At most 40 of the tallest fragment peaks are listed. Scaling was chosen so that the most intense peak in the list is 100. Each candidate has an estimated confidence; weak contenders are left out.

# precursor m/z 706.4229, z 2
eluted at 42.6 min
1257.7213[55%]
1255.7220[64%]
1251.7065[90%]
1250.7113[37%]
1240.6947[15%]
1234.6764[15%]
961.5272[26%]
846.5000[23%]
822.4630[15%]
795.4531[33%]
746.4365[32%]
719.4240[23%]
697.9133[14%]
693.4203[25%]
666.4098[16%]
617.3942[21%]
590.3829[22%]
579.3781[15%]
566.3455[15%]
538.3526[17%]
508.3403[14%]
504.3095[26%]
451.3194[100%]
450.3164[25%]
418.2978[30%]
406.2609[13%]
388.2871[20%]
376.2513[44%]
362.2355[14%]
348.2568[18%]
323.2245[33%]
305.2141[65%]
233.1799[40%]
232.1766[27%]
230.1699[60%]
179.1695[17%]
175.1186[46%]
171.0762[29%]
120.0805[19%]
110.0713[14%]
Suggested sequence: [TMTpro]-AQLEQSK[TMTpro] (85%)
Calculated mass: 1410.8328 Da | Precursor mass error: -1.1 ppm | Backbone bonds with an ion: 6 of 6 | Residues whose order the peaks leave open: none
Peak labels:
m/z 305.2141: intact tag
m/z 348.2568: a1
m/z 376.2513: b1
m/z 451.3194: y1
m/z 504.3095: b2
m/z 538.3526: y2
m/z 617.3942: b3
m/z 666.4098: y3
m/z 697.9133: parent-NH3²⁺
m/z 746.4365: b4
m/z 795.4531: y4
m/z 961.5272: b6

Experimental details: Species of origin: Homo sapiens. The protease used was trypsin. Instrument = Orbitrap Exploris 480; fragmentation = HCD.